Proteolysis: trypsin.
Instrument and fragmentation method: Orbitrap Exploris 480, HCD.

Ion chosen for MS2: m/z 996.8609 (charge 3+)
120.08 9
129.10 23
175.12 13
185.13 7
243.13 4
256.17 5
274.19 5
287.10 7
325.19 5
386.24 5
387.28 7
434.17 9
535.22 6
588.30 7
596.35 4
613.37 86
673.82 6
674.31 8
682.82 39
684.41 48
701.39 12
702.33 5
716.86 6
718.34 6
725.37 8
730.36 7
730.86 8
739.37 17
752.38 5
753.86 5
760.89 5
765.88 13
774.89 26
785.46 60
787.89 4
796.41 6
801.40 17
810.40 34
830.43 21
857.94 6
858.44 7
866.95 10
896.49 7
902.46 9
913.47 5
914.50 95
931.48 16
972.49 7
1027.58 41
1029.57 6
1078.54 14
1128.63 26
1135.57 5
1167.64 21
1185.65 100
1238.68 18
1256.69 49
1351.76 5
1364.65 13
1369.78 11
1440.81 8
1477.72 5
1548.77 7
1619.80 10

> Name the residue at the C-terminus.
R, that is, arginine.

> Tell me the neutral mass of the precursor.
That works out to 2987.561 Da: (m/z − 1.00728) × 3.

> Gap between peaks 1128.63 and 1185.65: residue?
A gap of 57.02 fits glycine (G), residue mass 57.02.

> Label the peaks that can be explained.
175.12 [y1 +R] | 274.19 [y2 +V] | 387.28 [y3 +L] | 613.37 [y5 +PE] | 684.41 [y6 +A] | 785.46 [y7 +T] | 914.50 [y8 +E] | 1027.58 [y9 +L] | 1128.63 [y10 +T] | 1185.65 [y11 +G] | 1256.69 [y12 +A] | 1369.78 [y13 +L] | 1440.81 [y14 +A] | 386.24 [b4] | 588.30 [b6 +SD] | 701.39 [b7 +L] | 830.43 [b8 +E] | 931.48 [b9 +T] | 1078.54 [b10 +F] | 1135.57 [b11 +G] | 1364.65 [b13 +ND] | 682.82 [b13(2+)] | 1477.72 [b14 +L] | 739.37 [b14(2+)] | 1548.77 [b15 +A] | 774.89 [b15(2+)] | 1619.80 [b16 +A] | 810.40 [b16(2+)] | 866.95 [b17(2+) +L] | 902.46 [b18(2+) +A] | 596.35 [y5-NH3] | 896.49 [y8-H2O] | 1167.64 [y11-H2O] | 1238.68 [y12-H2O] | 1351.76 [y13-H2O] | 913.47 [b9-H2O] | 673.82 [b13-H2O(2+)] | 674.31 [b13-NH3(2+)] | 730.36 [b14-H2O(2+)] | 730.86 [b14-NH3(2+)] | 765.88 [b15-H2O(2+)] | 801.40 [b16-H2O(2+)] | 857.94 [b17-H2O(2+)] | 858.44 [b17-NH3(2+)] | 972.49 [b20-H2O(2+)] | 185.13 [int(LA)] | 243.13 [int(LE)] | 256.17 [int(LAA)] | 287.10 [int(GND)] | 434.17 [int(FGND)] | 120.08 [imm. F]

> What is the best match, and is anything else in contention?
KSGLSDLETFGNDLAALAGTLETAPELVR
Confidence: 99%

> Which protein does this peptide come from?
ATP synthase subunit delta (atpH, Q72E01, Nitratidesulfovibrio vulgaris), residues 20 to 48.

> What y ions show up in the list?
y1, y2, y3, y5, y6, y7, y8, y9, y10, y11, y12, y13 and y14.